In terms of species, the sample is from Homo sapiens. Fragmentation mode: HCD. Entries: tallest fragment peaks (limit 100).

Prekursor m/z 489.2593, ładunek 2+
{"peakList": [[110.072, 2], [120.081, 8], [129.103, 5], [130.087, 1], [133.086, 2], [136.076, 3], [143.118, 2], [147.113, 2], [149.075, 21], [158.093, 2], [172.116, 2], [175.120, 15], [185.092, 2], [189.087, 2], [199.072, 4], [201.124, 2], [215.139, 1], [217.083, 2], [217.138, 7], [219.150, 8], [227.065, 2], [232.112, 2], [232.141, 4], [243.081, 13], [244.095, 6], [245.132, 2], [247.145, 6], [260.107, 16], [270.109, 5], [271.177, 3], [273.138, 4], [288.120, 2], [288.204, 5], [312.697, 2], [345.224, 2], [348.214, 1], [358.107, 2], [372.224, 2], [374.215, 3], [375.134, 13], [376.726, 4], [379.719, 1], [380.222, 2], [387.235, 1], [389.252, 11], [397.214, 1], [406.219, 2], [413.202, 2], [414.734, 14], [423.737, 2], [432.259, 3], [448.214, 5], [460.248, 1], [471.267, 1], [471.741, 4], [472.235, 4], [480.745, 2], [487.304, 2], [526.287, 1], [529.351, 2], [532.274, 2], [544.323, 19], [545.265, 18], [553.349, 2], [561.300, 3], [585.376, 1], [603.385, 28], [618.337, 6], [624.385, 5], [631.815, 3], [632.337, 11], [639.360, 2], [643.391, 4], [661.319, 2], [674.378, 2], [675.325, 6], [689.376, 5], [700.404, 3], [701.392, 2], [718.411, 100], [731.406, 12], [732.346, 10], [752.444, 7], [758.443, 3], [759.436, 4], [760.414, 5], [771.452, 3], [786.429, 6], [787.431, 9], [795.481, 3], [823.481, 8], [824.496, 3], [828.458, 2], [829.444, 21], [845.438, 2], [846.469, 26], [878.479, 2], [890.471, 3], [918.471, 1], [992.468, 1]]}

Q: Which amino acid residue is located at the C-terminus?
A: R, that is, arginine.

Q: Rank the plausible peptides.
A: {"MQDLTTIR": "99%"}

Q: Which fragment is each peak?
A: [(718.411, "y6"), (603.385, "y5"), (846.469, "y7"), (829.444, "y7-NH3"), (260.107, "b2"), (175.120, "y1"), (414.734, "y7-H2O 2+"), (375.134, "b3"), (243.081, "b2-NH3"), (389.252, "y3"), (244.095, "int. QD"), (288.204, "y2"), (700.404, "y6-H2O"), (271.177, "y2-NH3"), (828.458, "y7-H2O"), (158.093, "y1-NH3"), (358.107, "b3-NH3"), (423.737, "y7 2+"), (232.112, "a2"), (480.745, "precursor-NH3 2+"), (372.224, "y3-NH3"), (215.139, "int. LT"), (585.376, "y5-H2O")]

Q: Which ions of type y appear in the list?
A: y1, y2, y3, y5, y6 and y7.

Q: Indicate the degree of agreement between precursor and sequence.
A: With a calculated m/z of 489.2579, the error comes to +2.9 ppm.

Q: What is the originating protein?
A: Receptor expression-enhancing protein 1 (REEP1, Q9H902), residues 153 to 160.

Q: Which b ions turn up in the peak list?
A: b2 and b3.